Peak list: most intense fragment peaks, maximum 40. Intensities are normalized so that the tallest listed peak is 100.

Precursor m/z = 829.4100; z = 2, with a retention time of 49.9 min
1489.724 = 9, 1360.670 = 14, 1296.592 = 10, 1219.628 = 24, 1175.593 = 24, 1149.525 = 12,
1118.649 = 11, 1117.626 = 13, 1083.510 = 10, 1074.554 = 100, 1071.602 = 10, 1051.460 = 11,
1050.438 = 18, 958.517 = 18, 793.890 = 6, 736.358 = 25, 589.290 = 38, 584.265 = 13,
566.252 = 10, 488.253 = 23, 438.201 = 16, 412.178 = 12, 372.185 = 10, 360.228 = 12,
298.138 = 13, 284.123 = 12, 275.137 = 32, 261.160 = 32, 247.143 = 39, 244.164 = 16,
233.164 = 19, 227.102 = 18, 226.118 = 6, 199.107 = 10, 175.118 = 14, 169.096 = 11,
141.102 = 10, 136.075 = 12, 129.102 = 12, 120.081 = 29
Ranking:
1) APEGQTPQIFPWMR, 99%
Mass error: -1.7 ppm | Bonds covered: 8 of 13 | Species: Homo sapiens | Order not fixed by the main ion series: G4-Q5, P7-I9, P11-M13
Fragment matches: 175.118 y1, 589.290 y4, 736.358 y5, 1074.554 y8, 1175.593 y9, 1360.670 y11, 1489.724 y12, 793.890 y13(2+), 169.096 b2, 298.138 b3, 584.265 b6, 566.252 b6-H2O, 141.102 a2, 199.107 internal TP, 226.118 internal PQ, 227.102 internal PE, 233.164 internal IF-CO, 261.160 internal IF, 284.123 internal PEG, 412.178 internal PEGQ, 120.081 F immonium

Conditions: Organism of origin: Homo sapiens. Ions fragmented via HCD.